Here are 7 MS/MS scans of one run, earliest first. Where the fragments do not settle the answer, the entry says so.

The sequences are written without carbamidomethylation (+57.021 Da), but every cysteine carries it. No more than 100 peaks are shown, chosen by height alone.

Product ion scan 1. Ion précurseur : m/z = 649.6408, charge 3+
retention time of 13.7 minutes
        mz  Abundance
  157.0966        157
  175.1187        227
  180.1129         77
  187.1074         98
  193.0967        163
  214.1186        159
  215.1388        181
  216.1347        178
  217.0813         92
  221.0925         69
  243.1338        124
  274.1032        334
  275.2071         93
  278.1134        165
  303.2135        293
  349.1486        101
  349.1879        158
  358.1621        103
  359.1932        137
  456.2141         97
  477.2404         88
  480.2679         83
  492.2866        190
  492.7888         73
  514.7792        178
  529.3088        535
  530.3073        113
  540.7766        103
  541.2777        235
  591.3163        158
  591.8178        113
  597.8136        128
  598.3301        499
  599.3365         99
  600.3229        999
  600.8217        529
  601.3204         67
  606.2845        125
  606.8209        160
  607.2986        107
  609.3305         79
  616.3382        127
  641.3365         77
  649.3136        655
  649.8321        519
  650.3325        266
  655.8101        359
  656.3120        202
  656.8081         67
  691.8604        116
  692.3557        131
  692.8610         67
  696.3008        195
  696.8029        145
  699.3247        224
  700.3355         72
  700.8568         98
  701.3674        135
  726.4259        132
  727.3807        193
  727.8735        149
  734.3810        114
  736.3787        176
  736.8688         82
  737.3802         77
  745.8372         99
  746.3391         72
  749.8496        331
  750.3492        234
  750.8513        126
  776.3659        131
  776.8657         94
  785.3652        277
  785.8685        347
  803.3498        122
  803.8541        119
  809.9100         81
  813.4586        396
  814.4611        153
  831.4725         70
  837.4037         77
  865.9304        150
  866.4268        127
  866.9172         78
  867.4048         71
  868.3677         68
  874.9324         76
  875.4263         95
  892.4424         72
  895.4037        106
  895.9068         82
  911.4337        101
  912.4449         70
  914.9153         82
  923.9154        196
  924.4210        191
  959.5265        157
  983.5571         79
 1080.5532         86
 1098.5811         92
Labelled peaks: 175.1187 = y1 +R | 477.2404 = y5 | 606.2845 = y6 +E | 734.3810 = y7 +K | 959.5265 = y9 +PK | 480.2679 = y9++ | 655.8101 = y12++ +PSS[+79.9663] | 699.3247 = y13++ +S | 749.8496 = y14++ +T | 785.3652 = y15++ +A | 895.4037 = y17++ +GY | 923.9154 = y18++ +G | 157.0966 = b2 +VG | 214.1186 = b3 +G | 514.7792 = y10-H3PO4++ | 606.8209 = y12-H3PO4++ | 700.8568 = y14-H3PO4++ | 736.3787 = y15-H3PO4++ | 776.3659 = y15-H2O++ | 874.9324 = y18-H3PO4++ | 914.9153 = y18-H2O++ | 837.4037 = b18-H3PO4++ | 278.1134 = GGY internal | 349.1486 = GGYA internal | 656.3120 = y12++ M+1 | 656.8081 = y12++ M+2 | 750.3492 = y14++ M+1 | 750.8513 = y14++ M+2 | 776.8657 = y15-H2O++ M+1 | 785.8685 = y15++ M+1 | 875.4263 = y18-H3PO4++ M+1 | 895.9068 = y17++ M+1 | 924.4210 = y18++ M+1
Candidates:
  VGGYATSPSS[+79.9663]PKKEASSGR via the M+1 peak [confident]
Calculated mass: 1944.8942 Da
Matched intensity: 32%
Protein's organism: Mus musculus
Observed mass: 1945.901 Da (M+1 peak)

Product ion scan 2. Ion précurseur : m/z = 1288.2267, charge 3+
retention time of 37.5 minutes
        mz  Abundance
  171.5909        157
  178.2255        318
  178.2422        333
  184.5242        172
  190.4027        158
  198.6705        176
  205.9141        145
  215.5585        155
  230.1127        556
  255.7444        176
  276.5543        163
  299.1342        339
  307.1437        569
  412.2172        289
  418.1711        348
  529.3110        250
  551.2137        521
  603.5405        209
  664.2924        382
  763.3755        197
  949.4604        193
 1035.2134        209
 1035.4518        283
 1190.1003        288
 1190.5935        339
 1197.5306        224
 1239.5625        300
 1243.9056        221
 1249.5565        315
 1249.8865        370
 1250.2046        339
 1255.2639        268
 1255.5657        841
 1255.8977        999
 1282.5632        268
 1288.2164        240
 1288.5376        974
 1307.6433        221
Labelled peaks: 307.1437 = y2 +CK | 551.2137 = y4 +DE | 664.2924 = y5 +I | 763.3755 = y6 +V | 949.4604 = y8 +SV | 230.1127 = b2 +TQ | 418.1711 = y3-H2O | 299.1342 = b3-H3PO4 | 412.2172 = b4-H3PO4 | 1282.5632 = b22-H3PO4++
Candidates:
  TQS[+79.9663]IYDDKNHRESNSNQCVYAAHNSVVIDECK via the M+1 peak [unlikely]
  TQSIYDDKNHRESNS[+79.9663]NQCVYAAHNSVVIDECK via the M+1 peak [unlikely]
  TQSIYDDKNHRES[+79.9663]NSNQCVYAAHNSVVIDECK via the M+1 peak [unlikely]
Observed mass: 3861.658 Da (M+1 peak)

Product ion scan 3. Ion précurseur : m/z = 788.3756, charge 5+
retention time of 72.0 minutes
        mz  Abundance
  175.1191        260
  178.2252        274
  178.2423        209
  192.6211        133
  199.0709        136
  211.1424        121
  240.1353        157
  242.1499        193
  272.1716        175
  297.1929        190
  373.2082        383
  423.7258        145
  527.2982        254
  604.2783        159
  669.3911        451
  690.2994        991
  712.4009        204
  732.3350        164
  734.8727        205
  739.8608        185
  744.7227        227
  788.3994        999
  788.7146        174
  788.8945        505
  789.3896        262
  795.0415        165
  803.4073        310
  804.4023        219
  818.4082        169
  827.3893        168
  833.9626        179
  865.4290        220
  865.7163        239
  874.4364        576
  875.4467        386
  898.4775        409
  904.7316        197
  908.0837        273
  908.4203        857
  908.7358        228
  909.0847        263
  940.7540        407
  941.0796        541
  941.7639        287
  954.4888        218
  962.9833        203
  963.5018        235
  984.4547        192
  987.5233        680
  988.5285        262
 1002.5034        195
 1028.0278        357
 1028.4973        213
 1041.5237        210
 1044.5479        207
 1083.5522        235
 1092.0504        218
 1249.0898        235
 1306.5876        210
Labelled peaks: 373.2082 = y3 +PEK | 669.3911 = y6 +PAK | 833.9626 = y14++ | 898.4775 = y15++ +E | 962.9833 = y16++ +E | 1092.0504 = y18++ +EE | 527.2982 = b6 | 803.4073 = b8 +FE | 874.4364 = b9 +A | 987.5233 = b10 +L | 242.1499 = y4-H2O++ | 954.4888 = y16-NH3++ | 1083.5522 = y18-NH3++ | 240.1353 = b3-NH3 | 297.1929 = KPA internal | 875.4467 = b9 M+1 | 988.5285 = b10 M+1
Candidates:
  AKGGNVFEALIQDDS[+79.9663]EEEEEEEENRVLKPAKPEK via the M+1 peak [probable]
Calculated mass: 3935.8314 Da
Matched intensity: 31%
Protein's organism: Mus musculus
Observed mass: 3936.842 Da (M+1 peak)

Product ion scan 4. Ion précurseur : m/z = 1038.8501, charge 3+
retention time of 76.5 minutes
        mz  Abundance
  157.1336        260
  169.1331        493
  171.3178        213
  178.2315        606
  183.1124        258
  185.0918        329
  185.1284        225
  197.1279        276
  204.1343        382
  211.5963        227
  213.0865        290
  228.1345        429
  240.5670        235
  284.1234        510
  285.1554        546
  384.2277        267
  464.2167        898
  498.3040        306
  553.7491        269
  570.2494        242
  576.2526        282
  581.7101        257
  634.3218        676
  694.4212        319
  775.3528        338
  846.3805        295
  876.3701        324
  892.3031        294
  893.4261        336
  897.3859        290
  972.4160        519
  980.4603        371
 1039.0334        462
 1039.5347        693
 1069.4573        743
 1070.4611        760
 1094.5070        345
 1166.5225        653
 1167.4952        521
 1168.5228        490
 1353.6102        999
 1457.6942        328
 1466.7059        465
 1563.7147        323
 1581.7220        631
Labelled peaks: 204.1343 = y2 +GK | 464.2167 = y4 +ME | 634.3218 = y6 +AV | 893.4261 = y8 +CV | 980.4603 = y9 +S | 1094.5070 = y10 +N | 1353.6102 = y13 +GTT | 1466.7059 = y14 +L | 1581.7220 = y15 +D | 1563.7147 = y15-H2O | 576.2526 = b5-NH3 | 228.1345 = GAV internal
Candidates:
  RDYASEAIKGAVVGIDLGTTNSCVAVMEGK via the M+3 peak [probable]
Calculated mass: 3110.5376 Da
Matched intensity: 32%
Protein's organism: Mus musculus
Observed mass: 3113.528 Da (M+3 peak)

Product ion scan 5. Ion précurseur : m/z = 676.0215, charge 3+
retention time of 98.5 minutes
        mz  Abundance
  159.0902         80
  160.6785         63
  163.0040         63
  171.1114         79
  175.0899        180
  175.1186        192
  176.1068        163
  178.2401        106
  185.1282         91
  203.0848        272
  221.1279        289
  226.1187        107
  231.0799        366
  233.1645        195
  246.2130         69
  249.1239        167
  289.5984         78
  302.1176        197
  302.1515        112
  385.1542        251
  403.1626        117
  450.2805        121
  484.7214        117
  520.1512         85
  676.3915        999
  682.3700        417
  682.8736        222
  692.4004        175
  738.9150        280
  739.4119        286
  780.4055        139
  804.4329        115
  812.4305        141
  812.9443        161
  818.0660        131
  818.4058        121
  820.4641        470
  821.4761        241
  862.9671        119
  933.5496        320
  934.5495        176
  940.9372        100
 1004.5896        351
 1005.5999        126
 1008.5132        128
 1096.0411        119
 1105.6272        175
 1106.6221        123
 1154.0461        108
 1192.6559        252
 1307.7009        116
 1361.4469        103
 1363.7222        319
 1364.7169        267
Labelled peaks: 175.1186 = y1 +R | 450.2805 = y3 +FK | 692.4004 = y5 +EL | 820.4641 = y6 +Q | 933.5496 = y7 +I | 1004.5896 = y8 +A | 1105.6272 = y9 +T | 1192.6559 = y10 +S | 1363.7222 = y12 +GN | 682.3700 = y12++ | 738.9150 = y13++ +I | 812.4305 = y14++ +F | 862.9671 = y15++ +T | 231.0799 = b2 +[+27.9949]-MA | 302.1176 = b3 +A | 403.1626 = b4 +T | 385.1542 = b4-H2O | 203.0848 = a2 | 171.1114 = IG internal | 185.1282 = AI internal | 221.1279 = TF-CO internal | 249.1239 = TF internal | 682.8736 = y12++ M+1 | 739.4119 = y13++ M+1 | 934.5495 = y7 M+1 | 1005.5999 = y8 M+1 | 1106.6221 = y9 M+1 | 1364.7169 = y12 M+1
Candidates:
  [+27.9949]-MAATFIGNSTAIQELFKR [probable]
Calculated mass: 2025.0353 Da
Precursor mass error: +3.6 ppm
Matched intensity: 61%
Protein's organism: Mus musculus
Observed mass: 2025.043 Da

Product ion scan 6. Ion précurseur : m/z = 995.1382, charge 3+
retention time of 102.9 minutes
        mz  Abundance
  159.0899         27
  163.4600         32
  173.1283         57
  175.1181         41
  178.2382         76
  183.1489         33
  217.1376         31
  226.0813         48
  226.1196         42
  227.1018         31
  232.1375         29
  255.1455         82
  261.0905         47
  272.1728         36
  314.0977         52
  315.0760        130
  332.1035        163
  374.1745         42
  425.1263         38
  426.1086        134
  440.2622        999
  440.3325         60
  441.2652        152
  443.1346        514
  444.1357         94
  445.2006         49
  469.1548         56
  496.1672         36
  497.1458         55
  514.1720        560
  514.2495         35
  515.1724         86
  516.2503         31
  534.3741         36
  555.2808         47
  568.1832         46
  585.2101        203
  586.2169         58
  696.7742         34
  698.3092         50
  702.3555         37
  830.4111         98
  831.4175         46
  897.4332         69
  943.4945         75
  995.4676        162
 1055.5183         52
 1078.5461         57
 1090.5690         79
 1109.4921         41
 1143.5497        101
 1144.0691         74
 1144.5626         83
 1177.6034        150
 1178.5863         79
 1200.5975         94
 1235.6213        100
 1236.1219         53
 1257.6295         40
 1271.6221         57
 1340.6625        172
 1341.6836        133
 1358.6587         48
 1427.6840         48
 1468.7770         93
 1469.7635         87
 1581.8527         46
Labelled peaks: 175.1181 = y1 +R | 272.1728 = y2 +P | 440.2622 = y4 +PA | 555.2808 = y5 +D | 702.3555 = y6 +F | 830.4111 = y7 +Q | 943.4945 = y8 +L | 1090.5690 = y9 +F | 1177.6034 = y10 +S | 1340.6625 = y11 +Y | 1468.7770 = y12 +K | 1581.8527 = y13 +L | 1143.5497 = y19++ | 1235.6213 = y21++ +AI | 332.1035 = b3 +CGN | 443.1346 = b4 +Q[-17.0265] | 514.1720 = b5 +A | 585.2101 = b6 +A | 255.1455 = y2-NH3 | 314.0977 = b3-H2O | 315.0760 = b3-NH3 | 425.1263 = b4-H2O | 426.1086 = b4-NH3 | 496.1672 = b5-H2O | 497.1458 = b5-NH3 | 568.1832 = b6-NH3 | 226.0813 = NQ[-17.0265] internal | 261.0905 = ME internal | 374.1745 = IME internal | 441.2652 = y4 M+1 | 444.1357 = b4 M+1 | 515.1724 = b5 M+1 | 586.2169 = b6 M+1 | 831.4175 = y7 M+1 | 1236.1219 = y21++ M+1
Candidates:
  CGNQ[-17.0265]AAIMELDDTLKYSFLQFDPAPR [likely]
Observed mass: 2982.393 Da

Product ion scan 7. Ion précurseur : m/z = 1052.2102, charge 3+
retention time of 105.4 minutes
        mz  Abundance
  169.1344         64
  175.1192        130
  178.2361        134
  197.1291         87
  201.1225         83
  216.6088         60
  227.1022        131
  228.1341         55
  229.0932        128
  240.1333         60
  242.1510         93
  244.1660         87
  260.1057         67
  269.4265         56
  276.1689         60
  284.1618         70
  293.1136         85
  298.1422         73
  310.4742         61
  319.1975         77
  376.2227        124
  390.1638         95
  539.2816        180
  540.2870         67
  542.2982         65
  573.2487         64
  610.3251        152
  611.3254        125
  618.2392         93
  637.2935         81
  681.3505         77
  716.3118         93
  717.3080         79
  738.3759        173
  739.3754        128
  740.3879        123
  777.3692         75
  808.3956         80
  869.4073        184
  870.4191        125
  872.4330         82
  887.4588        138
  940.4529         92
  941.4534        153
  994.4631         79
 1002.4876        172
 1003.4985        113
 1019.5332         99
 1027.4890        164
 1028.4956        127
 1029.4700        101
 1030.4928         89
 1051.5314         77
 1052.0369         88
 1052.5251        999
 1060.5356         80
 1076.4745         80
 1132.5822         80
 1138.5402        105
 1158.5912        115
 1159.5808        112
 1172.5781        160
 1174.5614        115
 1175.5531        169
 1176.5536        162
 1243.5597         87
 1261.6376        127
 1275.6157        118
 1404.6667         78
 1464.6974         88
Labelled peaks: 175.1192 = y1 +R | 276.1689 = y2 +T | 740.3879 = y6 | 887.4588 = y7 +F | 1002.4876 = y8 +D | 1172.5781 = y10 +GI | 1464.6974 = y12 +YE | 1261.6376 = y22++ | 1019.5332 = b10 | 1138.5402 = y20-NH3++ | 1003.4985 = y8 M+1
Candidates:
  RTLSSSTKASIEIDSLYEGIDFYTSITR via the M+1 peak [probable]
Calculated mass: 3152.5877 Da
Matched intensity: 16%
Protein's organism: Mus musculus
Observed mass: 3153.609 Da (M+1 peak)

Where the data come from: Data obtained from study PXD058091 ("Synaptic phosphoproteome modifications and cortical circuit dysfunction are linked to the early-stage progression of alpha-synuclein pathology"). In terms of species, the sample is from Mus musculus. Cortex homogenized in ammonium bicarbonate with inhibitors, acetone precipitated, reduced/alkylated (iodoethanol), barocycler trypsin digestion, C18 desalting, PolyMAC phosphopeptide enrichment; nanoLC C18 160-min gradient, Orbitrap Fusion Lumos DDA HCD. The proteins had been digested by trypsin. Spectra were acquired by HCD fragmentation; the instrument was Orbitrap Fusion Lumos.